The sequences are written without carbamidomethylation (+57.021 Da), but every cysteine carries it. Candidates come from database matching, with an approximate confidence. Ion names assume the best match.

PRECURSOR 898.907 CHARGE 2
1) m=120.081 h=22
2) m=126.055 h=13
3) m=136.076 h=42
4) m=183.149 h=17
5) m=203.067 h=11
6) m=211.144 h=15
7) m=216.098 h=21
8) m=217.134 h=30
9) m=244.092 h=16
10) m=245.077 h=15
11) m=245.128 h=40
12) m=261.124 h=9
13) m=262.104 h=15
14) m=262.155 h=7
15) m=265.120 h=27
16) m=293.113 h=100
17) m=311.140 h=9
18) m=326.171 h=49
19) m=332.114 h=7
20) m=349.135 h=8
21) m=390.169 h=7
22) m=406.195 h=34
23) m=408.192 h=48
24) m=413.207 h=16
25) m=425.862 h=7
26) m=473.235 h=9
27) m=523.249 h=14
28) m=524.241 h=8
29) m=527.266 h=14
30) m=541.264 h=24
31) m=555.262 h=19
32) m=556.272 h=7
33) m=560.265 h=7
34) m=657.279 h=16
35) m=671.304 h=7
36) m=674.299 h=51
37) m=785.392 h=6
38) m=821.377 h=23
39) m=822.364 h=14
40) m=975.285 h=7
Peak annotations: 262.104 = y2 +QD, 349.135 = y3 +S, 674.299 = y6 +PLD, 821.377 = y7 +F, 293.113 = b2 +YE, 406.195 = b3 +L, 244.092 = y2-18, 245.077 = y2-17, 332.114 = y3-17, 657.279 = y6-17, 265.120 = a2, 183.149 = int(PL-28), 203.067 = int(DS), 211.144 = int(PL), 216.098 = int(SQ), 217.134 = int(PF-28), 245.128 = int(PF), 261.124 = int(YP), 311.140 = int(FY), 326.171 = int(PLD), 408.192 = int(YPF), 473.235 = int(FPLD), 541.264 = int(PLDSQ), 555.262 = int(PFYF), 120.081 = Imm-F, 136.076 = Imm-Y
ID: YELYPFYFPLDSQD
Match confidence: fairly confident, 90%
Modified residues: none
Elemental formula: C88H113N15O26
Calculated mass: 1795.7981 Da
Explained intensity: 84%
Measured neutral mass: 1795.799 Da
Stretches of unproven order: Y1-E2, Y4-Y7, P9-D11, Q13-D14

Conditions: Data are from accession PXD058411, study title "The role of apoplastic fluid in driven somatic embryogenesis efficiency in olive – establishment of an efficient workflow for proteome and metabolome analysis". The sample was prepared from Olea europaea subsp. europaea. Conditions of this sample: strain: cultivar Galega vulgar, embryogenic line; material: conditioned culture medium (secretome). The digesting enzyme was trypsin. Note that the instrument was Orbitrap Exploris 240.